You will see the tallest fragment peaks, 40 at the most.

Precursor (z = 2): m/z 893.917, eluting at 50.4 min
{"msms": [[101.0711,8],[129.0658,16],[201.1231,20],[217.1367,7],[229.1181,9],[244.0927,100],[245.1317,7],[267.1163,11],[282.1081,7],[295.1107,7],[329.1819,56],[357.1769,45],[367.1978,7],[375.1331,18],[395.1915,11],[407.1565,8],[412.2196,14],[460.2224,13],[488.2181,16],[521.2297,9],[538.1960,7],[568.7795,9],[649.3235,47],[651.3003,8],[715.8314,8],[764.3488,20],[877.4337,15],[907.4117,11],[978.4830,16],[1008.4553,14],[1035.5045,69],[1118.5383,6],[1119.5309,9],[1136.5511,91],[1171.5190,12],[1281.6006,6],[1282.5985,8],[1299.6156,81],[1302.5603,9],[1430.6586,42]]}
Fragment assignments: a2 (101.0711), b2 (129.0658), int(DI-CO) (201.1231), int(IM-CO) (217.1367), int(DI) (229.1181), b3 (244.0927), int(IM) (245.1317), int(MY-CO) (267.1163), int(MY) (295.1107), a4 (329.1819), b4 (357.1769), a5 (460.2224), b5 (488.2181), y9^2 (568.7795), y4 (649.3235), y11^2 (715.8314), y5 (764.3488), y6 (877.4337), y7 (978.4830), y8 (1035.5045), y9-H2O (1118.5383), y9-NH3 (1119.5309), y9 (1136.5511), y10-H2O (1281.6006), y10-NH3 (1282.5985), y10 (1299.6156), y11 (1430.6586)
Possible sequences:
  GADIMYTGTLDC(+57.02)WRK: 0.99
Modified residues: carbamidomethylation on C12
Formula: C77H119N21O24S2
Theoretical neutral mass: 1785.8178 Da
Share of listed intensity explained: 85%
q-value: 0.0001
Protein match: ADP/ATP translocase 1 (Slc25a4, P48962)
Protein positions: 246-260
Observed mass: 1785.819 Da
Residues the ladder does not order: G1-A2, C12-K15

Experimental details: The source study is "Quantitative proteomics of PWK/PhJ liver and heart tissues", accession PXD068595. Sample: Mus musculus. Study of the PWK/PhJ mouse as a model of diet-induced steatohepatitis with cardiac dysfunction. Male and female mice housed at thermoneutral or room temperature were fed chow or Western diet, and liver and heart tissues were profiled by label-free proteomics. Experimental condition: strain: PWK/PhJ; material: heart. Protease for the digest: trypsin. The peptide ions were fragmented by HCD; the mass spectrometer was Orbitrap Exploris 480.